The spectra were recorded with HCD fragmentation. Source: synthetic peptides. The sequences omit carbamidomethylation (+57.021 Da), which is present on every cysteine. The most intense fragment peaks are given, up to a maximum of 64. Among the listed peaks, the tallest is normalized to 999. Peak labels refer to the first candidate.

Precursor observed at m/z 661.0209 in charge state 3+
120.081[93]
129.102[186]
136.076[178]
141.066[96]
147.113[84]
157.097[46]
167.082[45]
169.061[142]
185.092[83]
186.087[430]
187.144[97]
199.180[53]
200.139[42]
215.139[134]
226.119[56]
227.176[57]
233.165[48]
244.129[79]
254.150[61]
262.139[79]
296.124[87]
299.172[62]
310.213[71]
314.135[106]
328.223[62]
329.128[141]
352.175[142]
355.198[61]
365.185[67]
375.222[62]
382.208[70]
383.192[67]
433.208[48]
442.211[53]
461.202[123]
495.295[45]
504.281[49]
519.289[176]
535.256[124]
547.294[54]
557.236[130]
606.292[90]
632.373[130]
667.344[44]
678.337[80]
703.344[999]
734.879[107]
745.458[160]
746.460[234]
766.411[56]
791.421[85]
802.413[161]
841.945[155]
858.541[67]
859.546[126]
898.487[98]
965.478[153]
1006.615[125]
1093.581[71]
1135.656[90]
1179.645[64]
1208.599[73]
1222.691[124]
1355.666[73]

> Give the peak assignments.
* 147.113 = y1 +K
* 262.139 = y2 +D
* 375.222 = y3 +L
* 535.256 = y4 +C
* 606.292 = y5 +A
* 703.344 = y6 +P
* 352.175 = y6++
* 802.413 = y7 +V
* 965.478 = y8 +Y
* 1093.581 = y9 +K
* 547.294 = y9++
* 1208.599 = y10 +D
* 1355.666 = y11 +F
* 678.337 = y11++
* 734.879 = y12++ +L
* 791.421 = y13++ +I
* 841.945 = y14++ +T
* 898.487 = y15++ +L
* 186.087 = b2 +AN
* 299.172 = b3 +L
* 1179.645 = b10
* 129.102 = y1-H2O
* 244.129 = y2-H2O
* 169.061 = b2-NH3
* 382.208 = b4-H2O
* 383.192 = b4-NH3
* 495.295 = b5-H2O
* 187.144 = int(LT-CO)
* 199.180 = int(IL-CO)
* 215.139 = int(LT)
* 227.176 = int(IL)
* 310.213 = int(LTI-H2O)
* 328.223 = int(LTI)
* 329.128 = int(PAC)
* 442.211 = int(PACL)
* 504.281 = int(LFDK)
* 557.236 = int(PACLD)
* 120.081 = imm. F
* 136.076 = imm. Y

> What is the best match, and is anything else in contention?
ANLTILFDKYVPACLDK (confidence 0.99)